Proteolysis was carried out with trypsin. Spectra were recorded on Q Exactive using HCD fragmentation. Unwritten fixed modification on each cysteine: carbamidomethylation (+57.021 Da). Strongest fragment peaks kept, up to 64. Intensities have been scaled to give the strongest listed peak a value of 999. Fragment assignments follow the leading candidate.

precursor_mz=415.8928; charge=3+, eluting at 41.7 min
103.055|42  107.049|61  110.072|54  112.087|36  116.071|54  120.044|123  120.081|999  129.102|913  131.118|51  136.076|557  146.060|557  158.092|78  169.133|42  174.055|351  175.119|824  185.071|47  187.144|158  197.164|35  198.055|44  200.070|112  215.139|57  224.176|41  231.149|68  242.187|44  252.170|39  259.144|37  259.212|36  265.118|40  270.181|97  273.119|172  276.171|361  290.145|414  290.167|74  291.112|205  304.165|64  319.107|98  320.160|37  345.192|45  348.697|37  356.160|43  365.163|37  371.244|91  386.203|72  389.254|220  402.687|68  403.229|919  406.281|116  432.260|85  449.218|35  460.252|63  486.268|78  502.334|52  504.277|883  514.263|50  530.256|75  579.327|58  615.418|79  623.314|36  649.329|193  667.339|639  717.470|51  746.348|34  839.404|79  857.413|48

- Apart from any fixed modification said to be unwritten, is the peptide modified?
  Yes, the peptide carries oxidation to kynurenine on W4.

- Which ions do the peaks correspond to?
  175.119 (y1+ +R), 290.145 (y2+ +D), 403.229 (y3+ +L), 504.277 (y4+ +T), 667.339 (y5+ +Y), 857.413 (y6+ +W[+3.9949]), 276.171 (b2+ +FK), 389.254 (b3+ +L), 579.327 (b4+ +W[+3.9949]), 290.167 (b4++), 158.092 (y1-NH3+), 273.119 (y2-NH3+), 386.203 (y3-NH3+), 486.268 (y4-H2O+), 649.329 (y5-H2O+), 839.404 (y6-H2O+), 259.144 (b2-NH3+), 371.244 (b3-H2O+), 187.144 (TL-CO internal), 215.139 (TL internal), 242.187 (KL internal), 265.118 (YT internal), 304.165 (LW[+3.9949] internal), 432.260 (KLW[+3.9949] internal), 112.087 (imm R-NH3), 120.081 (imm F), 136.076 (imm Y)

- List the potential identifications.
  FKLW[+3.9949]YTLDR (90%)

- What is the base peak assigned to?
  m/z 120.081 is labelled imm F, which refers to the immonium ion of phenylalanine.